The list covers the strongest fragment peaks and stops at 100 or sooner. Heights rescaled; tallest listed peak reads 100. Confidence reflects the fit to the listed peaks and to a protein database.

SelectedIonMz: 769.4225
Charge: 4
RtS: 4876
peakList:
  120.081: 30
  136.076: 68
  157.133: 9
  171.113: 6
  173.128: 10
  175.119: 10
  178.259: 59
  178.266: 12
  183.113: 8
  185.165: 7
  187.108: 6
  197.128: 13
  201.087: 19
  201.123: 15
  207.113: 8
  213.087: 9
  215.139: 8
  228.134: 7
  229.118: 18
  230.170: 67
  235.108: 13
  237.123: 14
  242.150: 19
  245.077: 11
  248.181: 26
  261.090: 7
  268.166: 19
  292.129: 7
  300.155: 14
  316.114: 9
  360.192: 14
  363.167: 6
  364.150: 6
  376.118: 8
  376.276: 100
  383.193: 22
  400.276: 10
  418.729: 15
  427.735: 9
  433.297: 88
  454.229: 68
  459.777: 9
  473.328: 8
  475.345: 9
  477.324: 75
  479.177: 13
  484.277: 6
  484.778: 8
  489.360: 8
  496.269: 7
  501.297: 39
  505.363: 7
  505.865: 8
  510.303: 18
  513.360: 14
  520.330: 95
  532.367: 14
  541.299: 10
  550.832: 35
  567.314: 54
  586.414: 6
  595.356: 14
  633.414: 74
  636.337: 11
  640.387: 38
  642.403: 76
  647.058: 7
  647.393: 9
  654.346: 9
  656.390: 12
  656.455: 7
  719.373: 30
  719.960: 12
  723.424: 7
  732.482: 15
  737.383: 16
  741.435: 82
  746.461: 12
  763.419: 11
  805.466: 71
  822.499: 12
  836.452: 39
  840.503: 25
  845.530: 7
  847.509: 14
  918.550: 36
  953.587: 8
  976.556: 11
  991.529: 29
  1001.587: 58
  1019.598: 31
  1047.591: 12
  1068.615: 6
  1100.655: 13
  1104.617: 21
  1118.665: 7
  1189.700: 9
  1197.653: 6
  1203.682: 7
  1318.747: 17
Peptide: (tmt)-GILEYLTVAEVVETMEDLVTYTK(tmt) [near certain]
Modified residues: a TMT 6/10/11-plex tag on the N-terminus and a TMT 6/10/11-plex tag on K23
Molecular formula: C134[13C]8H230N26[15N]2O44S
Share of listed intensity explained: 39%
Observed mass: 3073.661 Da
Order not fixed by the main ion series: G1-I2, V11-M15
Labelled peaks: 136.076 Y immonium | 230.170 tag ion | 300.155 int. VAE | 376.118 int. MED | 376.276 y1 | 400.276 b2 | 477.324 y2 | 513.360 b3 | 640.387 y3 | 642.403 b4 | 723.424 y4-H2O | 741.435 y4 | 805.466 b5 | 822.499 y5-H2O | 840.503 y5 | 918.550 b6 | 953.587 y6 | 1001.587 b7-H2O | 1019.598 b7 | 1068.615 y7 | 1100.655 b8-H2O | 1118.665 b8 | 1189.700 b9 | 1197.653 y8 | 1318.747 b10

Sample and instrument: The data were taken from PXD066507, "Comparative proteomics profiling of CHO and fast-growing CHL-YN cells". Sample species: Cricetulus griseus. Recorded for this sample: tmt channels: CHO-K1-IgG cells, CHL-YN-IgG cells, lung tissue (triplicates); fraction: 12. Proteins were proteolysed with trypsin. Instrument and fragmentation method: Orbitrap Fusion Lumos, HCD.